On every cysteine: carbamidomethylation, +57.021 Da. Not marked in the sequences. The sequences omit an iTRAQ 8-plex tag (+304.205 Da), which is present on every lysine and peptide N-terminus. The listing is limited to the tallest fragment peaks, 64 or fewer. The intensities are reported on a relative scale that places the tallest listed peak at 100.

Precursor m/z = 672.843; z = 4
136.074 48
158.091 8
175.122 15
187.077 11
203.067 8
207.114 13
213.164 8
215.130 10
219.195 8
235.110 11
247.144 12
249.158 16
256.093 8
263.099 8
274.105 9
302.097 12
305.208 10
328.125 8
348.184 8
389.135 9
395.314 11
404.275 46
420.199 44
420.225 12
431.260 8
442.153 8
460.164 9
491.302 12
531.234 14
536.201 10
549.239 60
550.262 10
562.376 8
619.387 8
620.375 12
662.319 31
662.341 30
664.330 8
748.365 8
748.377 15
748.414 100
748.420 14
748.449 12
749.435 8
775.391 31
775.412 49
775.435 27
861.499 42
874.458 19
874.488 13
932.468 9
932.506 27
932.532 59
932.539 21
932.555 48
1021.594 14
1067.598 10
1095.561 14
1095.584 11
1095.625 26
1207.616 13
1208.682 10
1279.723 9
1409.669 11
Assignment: VSQELAYLASDADFVILEGMGR
Confidence: 0.99
Modified residues: only the fixed ones | Chemical formula: C112[13C]7H190N29[15N]O38S | Calculated monoisotopic mass: 2687.3783 Da | Matched intensity: 50% | Order not fixed by the main ion series: S2-E4, S10-D11, A12-F14, G19-G21
Peak annotations: y(1) at 175.122, y(4) at 420.199, y(5) at 549.239, y(6) at 662.319, y(7) at 775.412, y(8) at 874.488, y(11) at 1207.616, y(13) at 1409.669, b(1) at 404.275, b(4) at 748.414, b(5) at 861.499, b(6) at 932.539, b(7) at 1095.584, b(8) at 1208.682, b(9) at 1279.723, y(1)-NH3 at 158.091, y(5)-H2O at 531.234, a(7) at 1067.598, internal SD at 203.067, internal FV at 247.144, internal ASD-H2O at 256.093, internal ASD at 274.105, internal DAD at 302.097, imm(Y) at 136.074

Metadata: The origin of the sample is Arachis hypogaea. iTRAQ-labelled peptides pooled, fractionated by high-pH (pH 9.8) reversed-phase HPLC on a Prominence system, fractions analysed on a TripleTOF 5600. Proteolysis: trypsin. Spectra were acquired on TripleTOF 5600.